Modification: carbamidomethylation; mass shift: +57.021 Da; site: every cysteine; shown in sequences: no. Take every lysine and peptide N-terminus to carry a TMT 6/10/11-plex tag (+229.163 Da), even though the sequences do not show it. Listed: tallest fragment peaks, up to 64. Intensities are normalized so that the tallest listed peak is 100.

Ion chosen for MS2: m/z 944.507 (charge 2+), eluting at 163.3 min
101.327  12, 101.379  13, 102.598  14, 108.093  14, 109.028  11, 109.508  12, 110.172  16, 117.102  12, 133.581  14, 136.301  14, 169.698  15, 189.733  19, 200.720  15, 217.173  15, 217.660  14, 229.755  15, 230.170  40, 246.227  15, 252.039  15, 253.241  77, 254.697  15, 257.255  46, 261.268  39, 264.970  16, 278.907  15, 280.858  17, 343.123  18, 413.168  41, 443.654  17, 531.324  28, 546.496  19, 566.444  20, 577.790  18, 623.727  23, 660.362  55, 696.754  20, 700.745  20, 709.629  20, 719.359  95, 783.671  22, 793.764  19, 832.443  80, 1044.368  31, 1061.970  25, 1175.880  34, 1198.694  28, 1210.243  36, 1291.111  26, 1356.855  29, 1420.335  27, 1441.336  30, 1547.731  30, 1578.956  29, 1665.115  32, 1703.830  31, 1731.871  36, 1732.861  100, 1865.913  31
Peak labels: y(5) 531.324, y(6) +E 660.362, b(4) 719.359, b(5) +L 832.443, whole tag 230.170
Best match: TCIDLLPADEVSLGR
Confidence: 70%
Not ruled out: TCLDLLPADEVSLGR (20%)
Leucine and isoleucine cannot be told apart here.

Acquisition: Sample origin: Mytilus galloprovincialis. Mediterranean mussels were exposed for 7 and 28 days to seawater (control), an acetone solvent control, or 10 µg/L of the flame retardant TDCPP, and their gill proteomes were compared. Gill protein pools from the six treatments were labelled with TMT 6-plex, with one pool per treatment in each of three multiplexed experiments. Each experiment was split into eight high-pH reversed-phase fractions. Protein digestion was performed with trypsin. The experiment used LTQ Orbitrap Elite as its mass spectrometer.